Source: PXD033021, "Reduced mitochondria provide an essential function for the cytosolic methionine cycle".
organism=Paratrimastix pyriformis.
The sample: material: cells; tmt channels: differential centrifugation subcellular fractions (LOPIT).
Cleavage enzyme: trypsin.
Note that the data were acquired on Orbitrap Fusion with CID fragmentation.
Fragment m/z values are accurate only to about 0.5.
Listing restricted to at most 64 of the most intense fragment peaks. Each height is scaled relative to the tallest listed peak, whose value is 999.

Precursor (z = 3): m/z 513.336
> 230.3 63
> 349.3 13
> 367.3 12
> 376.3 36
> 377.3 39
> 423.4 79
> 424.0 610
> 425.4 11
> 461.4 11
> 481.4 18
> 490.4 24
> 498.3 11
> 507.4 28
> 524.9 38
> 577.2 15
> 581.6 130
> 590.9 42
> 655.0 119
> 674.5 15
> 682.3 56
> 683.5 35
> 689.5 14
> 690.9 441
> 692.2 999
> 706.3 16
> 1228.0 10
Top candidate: [+229.1629]-FLSDLK[+229.1629]K[+229.1629]
Confidence: firm, 99%
Modifications: a TMT 6/10/11-plex tag on the N-terminus, a TMT 6/10/11-plex tag on K6 and a TMT 6/10/11-plex tag on K7
Share of listed intensity explained: 66%
Bond coverage: 4 of 6
Source protein: Template-activating factor I (PAPYR_10315, A0ABQ8U934)
Location: 213-219
Species: Paratrimastix pyriformis
Peak annotations:
349.3 → a1
376.3 → y1
377.3 → b1
424.0 → y3^2+
490.4 → b2
507.4 → parent-H2O^3+
524.9 → y5^2+
581.6 → y6^2+
692.2 → b4